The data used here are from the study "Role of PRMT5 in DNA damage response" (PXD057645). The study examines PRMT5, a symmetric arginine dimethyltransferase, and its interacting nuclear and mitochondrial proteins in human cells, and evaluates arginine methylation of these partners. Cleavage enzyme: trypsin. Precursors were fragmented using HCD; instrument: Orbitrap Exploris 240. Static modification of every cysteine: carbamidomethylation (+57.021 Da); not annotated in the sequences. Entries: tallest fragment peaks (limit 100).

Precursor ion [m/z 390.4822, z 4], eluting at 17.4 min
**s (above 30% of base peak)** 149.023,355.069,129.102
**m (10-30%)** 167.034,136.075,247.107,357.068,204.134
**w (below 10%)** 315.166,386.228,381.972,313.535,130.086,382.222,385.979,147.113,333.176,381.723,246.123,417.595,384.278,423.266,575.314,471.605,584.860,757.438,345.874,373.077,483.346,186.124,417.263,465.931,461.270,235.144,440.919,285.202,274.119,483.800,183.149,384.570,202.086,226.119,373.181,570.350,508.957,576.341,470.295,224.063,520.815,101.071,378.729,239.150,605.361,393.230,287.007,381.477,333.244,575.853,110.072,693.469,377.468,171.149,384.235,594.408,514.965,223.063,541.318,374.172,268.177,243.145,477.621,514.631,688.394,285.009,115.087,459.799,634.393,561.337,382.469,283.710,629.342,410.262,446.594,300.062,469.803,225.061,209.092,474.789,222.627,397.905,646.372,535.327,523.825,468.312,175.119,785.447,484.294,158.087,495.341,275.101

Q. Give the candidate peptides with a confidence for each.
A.
1. QYVVRKPLNKEGK (0.99)

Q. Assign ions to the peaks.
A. 129.102 [y1-H2O] | 136.075 [imm Y] | 204.134 [y2] | 315.166 [y3-H2O] | 386.228 [prec-NH3++++] | 130.086 [y1-NH3] | 385.979 [prec-H2O++++] | 147.113 [y1] | 333.176 [y3] | 423.266 [y11+++] | 575.314 [y5] | 471.605 [b12+++] | 584.860 [y10++] | 757.438 [b6-NH3] | 186.124 [y2-H2O] | 461.270 [y4] | 274.119 [b2-H2O] | 483.800 [b8-H2O++] | 373.181 [b3-H2O] | 576.341 [y10-NH3++] | 101.071 [a1] | 378.729 [b6-H2O++] | 605.361 [b10-NH3++] | 393.230 [y7++] | 575.853 [y10-H2O++] | 374.172 [b3-NH3] | 477.621 [y12+++] | 688.394 [y6] | 634.393 [y11++] | 629.342 [b5-NH3] | 222.627 [y4-NH3++] | 646.372 [b5] | 535.327 [y9++] | 785.447 [y7] | 484.294 [b8-NH3++] | 158.087 [y3-H2O++] | 495.341 [internal RKPL] | 275.101 [b2-NH3]

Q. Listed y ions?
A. y1, y2, y3, y4, y5, y6, y7, y9, y10, y11 and y12.

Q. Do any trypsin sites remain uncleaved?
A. It contains 2, located after R5 and K10.

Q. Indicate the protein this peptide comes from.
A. Small ribosomal subunit protein eS6 (RPS6, P62753), residues 155 to 167.